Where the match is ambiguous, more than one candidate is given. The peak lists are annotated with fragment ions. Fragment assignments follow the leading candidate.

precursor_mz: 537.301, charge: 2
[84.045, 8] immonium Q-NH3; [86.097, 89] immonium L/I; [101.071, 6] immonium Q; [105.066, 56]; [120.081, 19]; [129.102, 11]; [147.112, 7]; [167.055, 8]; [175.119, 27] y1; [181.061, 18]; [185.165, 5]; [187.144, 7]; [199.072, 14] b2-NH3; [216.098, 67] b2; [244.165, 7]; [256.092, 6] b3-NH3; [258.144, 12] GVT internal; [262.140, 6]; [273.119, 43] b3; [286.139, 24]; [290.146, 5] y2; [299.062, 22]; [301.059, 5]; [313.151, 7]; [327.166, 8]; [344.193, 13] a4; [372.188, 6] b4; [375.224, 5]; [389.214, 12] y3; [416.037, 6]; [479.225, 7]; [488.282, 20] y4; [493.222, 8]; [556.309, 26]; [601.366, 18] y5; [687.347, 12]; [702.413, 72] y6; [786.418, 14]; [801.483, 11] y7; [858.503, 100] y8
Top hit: SQGVTLVVDR
Confidence: high
Mods: none | Calculated mass: 1072.5877 Da | Share of listed intensity explained: 65% | Backbone bonds with an ion: 8 of 9 | Protein: Thymidylate kinase (DTYMK, P23919) | Location: 88-97 | Taxon: Homo sapiens | Measured neutral mass: 1072.587 Da | Order taken from the database: S1-Q2

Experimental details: In terms of species, the sample is from Homo sapiens. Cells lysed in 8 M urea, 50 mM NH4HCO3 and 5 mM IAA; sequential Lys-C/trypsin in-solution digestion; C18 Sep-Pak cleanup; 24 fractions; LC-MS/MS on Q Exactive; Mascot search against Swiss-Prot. The sample: run type: fraction series; strain: Hep3B; material: cells; health: hepatocellular carcinoma; method: Q Exactive, data-dependent LC-MS/MS; fraction: fraction 24. The peptide ions were fragmented by HCD.